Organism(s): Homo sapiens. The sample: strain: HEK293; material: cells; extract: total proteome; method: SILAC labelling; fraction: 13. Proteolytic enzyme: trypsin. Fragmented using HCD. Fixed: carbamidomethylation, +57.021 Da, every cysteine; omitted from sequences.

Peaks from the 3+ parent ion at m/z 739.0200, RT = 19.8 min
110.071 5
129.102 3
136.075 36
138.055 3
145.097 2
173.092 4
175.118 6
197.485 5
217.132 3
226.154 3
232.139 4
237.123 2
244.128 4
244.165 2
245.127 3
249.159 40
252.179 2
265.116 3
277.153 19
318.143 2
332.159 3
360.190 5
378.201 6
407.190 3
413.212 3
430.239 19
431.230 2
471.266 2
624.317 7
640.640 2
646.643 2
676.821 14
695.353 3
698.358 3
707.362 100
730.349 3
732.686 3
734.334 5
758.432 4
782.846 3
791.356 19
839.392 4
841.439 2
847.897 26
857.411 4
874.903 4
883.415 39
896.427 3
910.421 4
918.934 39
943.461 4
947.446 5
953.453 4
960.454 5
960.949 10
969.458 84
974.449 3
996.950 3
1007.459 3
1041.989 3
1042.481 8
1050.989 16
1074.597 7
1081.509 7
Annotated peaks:
- y1 +R, 175.118
- y4 +PAS, 430.239
- y6 +GH, 624.317
- y7 +A, 695.353
- y10 +GGS, 896.427
- y11 +G, 953.453
- y12 +Q, 1081.509
- y14²⁺ +RD, 676.821
- y15²⁺ +D, 734.334
- y16²⁺ +N, 791.356
- y17²⁺ +L, 847.897
- y18²⁺ +A, 883.415
- y19²⁺ +A, 918.934
- y20²⁺ +T, 969.458
- y20³⁺, 646.643
- y21²⁺ +Y, 1050.989
- b2 +IY, 277.153
- b3 +T, 378.201
- y4-NH3, 413.212
- y16-NH3²⁺, 782.846
- y17-NH3²⁺, 839.392
- y18-NH3²⁺, 874.903
- y19-NH3²⁺, 910.421
- y20-H2O²⁺, 960.454
- y20-NH3²⁺, 960.949
- y21-H2O²⁺, 1041.989
- y21-NH3²⁺, 1042.481
- b3-H2O, 360.190
- b4-H2O, 431.230
- a2, 249.159
- parent-H2O³⁺, 732.686
- TA-CO internal, 145.097
- TA internal, 173.092
- YT-CO internal, 237.123
- TAA internal, 244.128
- YT internal, 265.116
- YTAA internal, 407.190
- immonium H, 110.071
- immonium Y, 136.075
Best match: IYTAALNDRDQGGGSAGHPASR picked at isotope +1
Estimated probability: 0.90
Chemical formula: C91H144N32O33
Monoisotopic mass: 2213.0574 Da
Protein match: E3 ubiquitin-protein ligase MYCBP2 (MYCBP2, O75592)
Species: Homo sapiens
Order taken from the database: R9-D10, G13-S15, G17-H18, P19-S21